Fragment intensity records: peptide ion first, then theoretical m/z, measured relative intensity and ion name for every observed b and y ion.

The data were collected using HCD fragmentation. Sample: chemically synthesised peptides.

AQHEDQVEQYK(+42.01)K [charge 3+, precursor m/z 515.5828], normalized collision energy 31
147.113 14 y1
291.119 8 b5^2
317.218 34 y2
337.162 10 b3
355.149 15 b6^2
466.204 9 b4
480.282 45 y3
581.231 30 b5
608.340 38 y4
709.290 100 b6
737.383 80 y5
808.358 22 b7
836.451 13 y6
937.401 7 b8

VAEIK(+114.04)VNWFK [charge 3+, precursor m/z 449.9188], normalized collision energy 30
147.113 47 y1
171.113 77 b2
294.181 62 y2
300.155 36 b3
328.192 2 b5^2
413.239 9 b4
468.259 27 y6^2
480.261 40 y3
524.801 47 y7^2
589.322 2 y8^2
594.303 94 y4
624.840 14 y9^2
655.377 13 b5
693.372 100 y5
754.446 2 b6
935.510 48 y6
1048.594 17 y7

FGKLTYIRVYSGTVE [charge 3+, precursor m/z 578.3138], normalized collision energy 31
148.060 100 y1
205.097 1 b2
247.129 21 y2
333.192 10 b3
446.276 17 b4
490.290 4 b8^2
539.824 3 b9^2
547.324 5 b5
621.356 9 b10^2
664.872 4 b11^2
693.382 17 b12^2
710.387 3 b6
743.906 40 b13^2
793.433 5 y14^2
979.572 1 b8
1023.547 4 y9
1078.641 2 b9
1241.704 1 b10
1385.758 1 b12
1486.805 3 b13

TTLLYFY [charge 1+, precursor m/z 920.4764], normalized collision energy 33
182.081 14 y1
203.103 20 b2
316.187 100 b3
329.150 34 y2
429.271 42 b4
592.334 8 b5

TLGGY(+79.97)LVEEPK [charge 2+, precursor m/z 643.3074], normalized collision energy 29
147.113 2 y1
215.139 21 b2
244.166 13 y2
272.160 4 b3
373.208 5 y3
502.251 7 y4
507.731 2 y8^2
536.242 17 y9^2
572.212 2 b5
592.784 12 y10^2
601.319 7 y5
714.403 7 y6
957.433 5 y7
1014.454 11 y8
1071.476 100 y9